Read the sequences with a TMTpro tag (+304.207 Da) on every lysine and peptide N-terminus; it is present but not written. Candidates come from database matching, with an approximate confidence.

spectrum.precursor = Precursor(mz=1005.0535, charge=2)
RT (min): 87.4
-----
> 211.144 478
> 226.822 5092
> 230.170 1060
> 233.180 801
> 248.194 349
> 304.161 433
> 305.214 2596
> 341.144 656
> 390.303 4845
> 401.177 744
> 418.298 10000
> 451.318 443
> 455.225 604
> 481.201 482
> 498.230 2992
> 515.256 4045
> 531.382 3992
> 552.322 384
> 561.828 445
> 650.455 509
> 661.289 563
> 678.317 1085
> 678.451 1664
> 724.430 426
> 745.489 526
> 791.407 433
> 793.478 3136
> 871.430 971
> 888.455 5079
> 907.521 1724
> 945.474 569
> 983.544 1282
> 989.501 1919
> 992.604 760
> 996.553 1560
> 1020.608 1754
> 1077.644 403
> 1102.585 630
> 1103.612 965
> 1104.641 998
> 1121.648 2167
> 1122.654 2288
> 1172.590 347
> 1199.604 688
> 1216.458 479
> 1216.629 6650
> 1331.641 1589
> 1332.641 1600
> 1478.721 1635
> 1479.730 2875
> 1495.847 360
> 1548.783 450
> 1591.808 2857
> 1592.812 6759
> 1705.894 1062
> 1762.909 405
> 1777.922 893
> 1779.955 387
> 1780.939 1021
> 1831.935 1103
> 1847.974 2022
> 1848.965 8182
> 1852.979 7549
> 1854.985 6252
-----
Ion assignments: 304.16 = y2 | 515.26 = y4 | 678.32 = y5 | 791.41 = y6 | 888.46 = y7 | 989.50 = y8 | 1102.59 = y9 | 1216.63 = y10 | 1331.64 = y11 | 1478.72 = y12 | 1591.81 = y13 | 418.30 = b1 | 531.38 = b2 | 678.45 = b3 | 793.48 = b4 | 907.52 = b5 | 1020.61 = b6 | 1121.65 = b7 | 401.18 = y3-NH3 | 498.23 = y4-NH3 | 661.29 = y5-NH3 | 871.43 = y7-NH3 | 1199.60 = y10-NH3 | 390.30 = a1 | 650.46 = a3 | 992.60 = a6 | 211.14 = int PL | 341.14 = int PNE | 305.21 = tag ion | 1122.65 = b7 iso1 | 1332.64 = y11 iso1 | 1479.73 = y12 iso1
Candidate: ILFDNLTPLYPNER (prob. 0.99)
Formula: C87[13C]7H146N20[15N]2O26
Theoretical neutral mass: 2008.0954 Da
Share of listed intensity explained: 58%
Cleavages seen: 11 of 13
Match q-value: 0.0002
Neutral mass: 2008.092 Da

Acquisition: Biological source: Bdellovibrio bacteriovorus HD100. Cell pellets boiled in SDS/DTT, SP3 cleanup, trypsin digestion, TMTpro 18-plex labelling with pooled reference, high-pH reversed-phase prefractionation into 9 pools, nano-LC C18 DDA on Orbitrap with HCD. Conditions of this sample: strain: HD100 and K-12 MG1655; material: cell pellet; genotype: wild type; medium: Ca/HEPES buffer. The protein sample was treated with trypsin for digestion. Which instrument? Orbitrap Fusion Lumos.